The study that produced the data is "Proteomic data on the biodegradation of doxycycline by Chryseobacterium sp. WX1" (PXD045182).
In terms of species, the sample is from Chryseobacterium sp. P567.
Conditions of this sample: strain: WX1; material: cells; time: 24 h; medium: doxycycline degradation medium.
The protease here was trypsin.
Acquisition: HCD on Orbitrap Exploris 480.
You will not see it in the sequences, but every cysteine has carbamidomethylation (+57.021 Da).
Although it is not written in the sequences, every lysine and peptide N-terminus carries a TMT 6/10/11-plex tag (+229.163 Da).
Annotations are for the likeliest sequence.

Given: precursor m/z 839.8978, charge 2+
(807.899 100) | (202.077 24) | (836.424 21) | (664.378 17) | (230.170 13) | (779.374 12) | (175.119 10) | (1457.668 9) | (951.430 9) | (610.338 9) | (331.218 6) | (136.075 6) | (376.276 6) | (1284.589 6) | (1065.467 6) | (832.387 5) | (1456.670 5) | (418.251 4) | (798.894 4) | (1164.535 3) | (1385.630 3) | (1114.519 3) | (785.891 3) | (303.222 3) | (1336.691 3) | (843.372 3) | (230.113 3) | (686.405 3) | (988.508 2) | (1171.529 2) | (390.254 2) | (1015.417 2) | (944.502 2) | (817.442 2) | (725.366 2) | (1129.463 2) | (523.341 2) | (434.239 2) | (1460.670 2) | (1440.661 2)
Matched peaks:
y1+	175.119
y5+	664.378
y7+	836.424
y9+	1114.519
b1+	331.218
b2+	418.251
b5+	843.372
b7+	1015.417
b8+	1129.463
y3-NH3+	434.239
y11-CH4SO+	1284.589
b5-CH4SO+	779.374
b7-CH4SO+	951.430
b8-CH4SO+	1065.467
b9-CH4SO+	1164.535
a1+	303.222
a2+	390.254
precursor-CH4SO++	807.899
imm. Y	136.075
cleaved tag	230.170
Sequence: TSM[Oxidation]YN[Deamidated]GDNVYLR [confident]
Mods: oxidation on M3 and deamidation on N5; Formula: C69[13C]4H112N17[15N]O25S; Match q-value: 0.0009; Residues the ladder does not order: Y4-N5, G6-D7, V9-L11